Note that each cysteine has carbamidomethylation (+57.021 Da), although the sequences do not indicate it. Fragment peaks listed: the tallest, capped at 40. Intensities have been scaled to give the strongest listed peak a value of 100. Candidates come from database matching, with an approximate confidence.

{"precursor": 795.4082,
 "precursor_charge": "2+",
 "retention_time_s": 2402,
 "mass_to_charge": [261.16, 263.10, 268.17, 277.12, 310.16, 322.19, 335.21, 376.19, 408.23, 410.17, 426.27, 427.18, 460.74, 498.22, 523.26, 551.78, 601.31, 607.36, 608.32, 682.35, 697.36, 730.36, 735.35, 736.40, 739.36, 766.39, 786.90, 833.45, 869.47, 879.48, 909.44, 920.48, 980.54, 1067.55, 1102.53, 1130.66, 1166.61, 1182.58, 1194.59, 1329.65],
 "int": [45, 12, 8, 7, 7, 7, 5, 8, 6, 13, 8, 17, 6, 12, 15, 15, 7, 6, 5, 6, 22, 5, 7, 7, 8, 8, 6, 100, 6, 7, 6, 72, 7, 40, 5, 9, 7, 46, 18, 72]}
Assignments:
ion	m/z
y(2) +FR	322.19
y(5) +SVV	607.36
y(6) +E	736.40
y(7) +P	833.45
y(8) +S	920.48
y(8)(2+)	460.74
y(9) +F	1067.55
y(10) +D	1182.58
y(11) +F	1329.65
b(2) +FL	261.16
b(3) +F	408.23
b(4) +D	523.26
internal FD	263.10
internal LFD	376.19
internal FDF	410.17
Rank 1: FLFDFSPESVVFR - 0.90
PTMs: none
Monoisotopic mass: 1588.7926 Da
Precursor mass error: +5.8 ppm
Intensity explained: 68%
Bonds covered: 8 of 12
Protein: CRISPR-associated protein Cas7/Cst2/DevR (devR, Q07765)
Protein's organism: Myxococcus xanthus
Residues the ladder does not order: F1-L2, S9-V11, F12-R13

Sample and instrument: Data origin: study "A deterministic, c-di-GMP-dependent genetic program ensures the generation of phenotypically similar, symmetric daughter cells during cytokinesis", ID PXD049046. The biological source of the sample is Myxococcus xanthus. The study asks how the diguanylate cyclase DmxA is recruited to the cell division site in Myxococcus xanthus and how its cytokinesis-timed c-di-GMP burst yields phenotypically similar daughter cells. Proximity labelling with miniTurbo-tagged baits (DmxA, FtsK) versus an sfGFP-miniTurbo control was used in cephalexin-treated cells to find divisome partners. Experimental condition: material: cells; treatment: biotin 100 µM and cephalexin 35 µg/ml; time: 4 h; medium: 1% CTT liquid medium; extract: streptavidin enrichment of biotinylated proteins, on-bead tryptic digest. Cleaved with trypsin. Acquired on Orbitrap Exploris 480 with HCD.